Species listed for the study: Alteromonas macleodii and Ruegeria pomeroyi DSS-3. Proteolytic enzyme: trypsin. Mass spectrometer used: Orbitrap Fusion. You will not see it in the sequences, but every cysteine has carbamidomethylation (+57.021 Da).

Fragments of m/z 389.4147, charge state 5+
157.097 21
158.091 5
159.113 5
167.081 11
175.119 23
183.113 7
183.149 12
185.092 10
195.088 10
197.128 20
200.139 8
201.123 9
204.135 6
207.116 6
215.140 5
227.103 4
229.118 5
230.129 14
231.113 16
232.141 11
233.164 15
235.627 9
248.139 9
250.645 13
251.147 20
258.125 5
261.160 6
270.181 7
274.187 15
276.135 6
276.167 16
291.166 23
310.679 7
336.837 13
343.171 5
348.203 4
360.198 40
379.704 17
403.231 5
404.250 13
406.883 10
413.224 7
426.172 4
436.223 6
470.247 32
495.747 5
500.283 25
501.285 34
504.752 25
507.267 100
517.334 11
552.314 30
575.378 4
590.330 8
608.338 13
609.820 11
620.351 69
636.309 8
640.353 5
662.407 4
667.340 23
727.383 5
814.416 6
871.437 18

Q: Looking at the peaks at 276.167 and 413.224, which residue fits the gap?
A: With a residue mass of 137.059, histidine (H) matches the gap of 137.057.

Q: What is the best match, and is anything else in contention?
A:
1. ELAKPSVPLHGSSGIGHTR | confident

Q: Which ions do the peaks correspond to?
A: 175.119 -> y(1); 276.167 -> y(2); 413.224 -> y(3); 207.116 -> y(3)(2+); 470.247 -> y(4); 235.627 -> y(4)(2+); 640.353 -> y(6); 727.383 -> y(7); 814.416 -> y(8); 871.437 -> y(9); 436.223 -> y(9)(2+); 504.752 -> y(10)(2+); 336.837 -> y(10)(3+); 609.820 -> y(12)(2+); 406.883 -> y(12)(3+); 158.091 -> y(1)-17; 495.747 -> y(10)-18(2+); 261.160 -> b(5)-18(2+); 608.338 -> b(6)-18; 215.140 -> a(2); 348.203 -> int PLH
Likely interfering peptide: GVIFQGR, 2+, precursor 388.72. Ions: 157.097 -> b(2); 232.141 -> y(2); 270.181 -> b(3); 360.198 -> y(3); 507.267 -> y(4); 620.351 -> y(5)